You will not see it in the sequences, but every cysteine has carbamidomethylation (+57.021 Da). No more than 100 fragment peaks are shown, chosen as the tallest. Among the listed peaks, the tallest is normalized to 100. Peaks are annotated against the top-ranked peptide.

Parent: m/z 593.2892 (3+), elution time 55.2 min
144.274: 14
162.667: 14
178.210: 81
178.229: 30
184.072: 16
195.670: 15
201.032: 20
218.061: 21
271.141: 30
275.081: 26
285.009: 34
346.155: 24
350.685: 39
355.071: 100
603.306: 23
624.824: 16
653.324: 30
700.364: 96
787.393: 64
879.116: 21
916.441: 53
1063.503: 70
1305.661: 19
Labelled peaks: 603.306 = y5 | 700.364 = y6 +P | 350.685 = y6 2+ | 787.393 = y7 +S | 916.441 = y8 +E | 1063.503 = y9 +F | 1305.661 = y10 +K(gg) | 653.324 = y10 2+ | 218.061 = b2 +GC | 275.081 = b3 +G
Peptide call: GCGVVK(gg)FESPEVAER
ID confidence: 99%
Modified residues: a diglycine remnant of ubiquitin on K6
Monoisotopic mass: 1776.8465 Da
Mass error: -0.4 ppm
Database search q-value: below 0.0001
Order not fixed by the main ion series: G1-C2, E11-R15

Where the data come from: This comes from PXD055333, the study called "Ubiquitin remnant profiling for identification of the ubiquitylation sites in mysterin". Species of origin: Homo sapiens. Sample conditions: strain: HEK293T; material: cells; genotype: mysterin RZ finger mutant (H4509A) overexpression; extract: K-ε-GG ubiquitin remnant peptide enrichment. Digest: trypsin. Spectra from Orbitrap Fusion Lumos, fragmentation method HCD.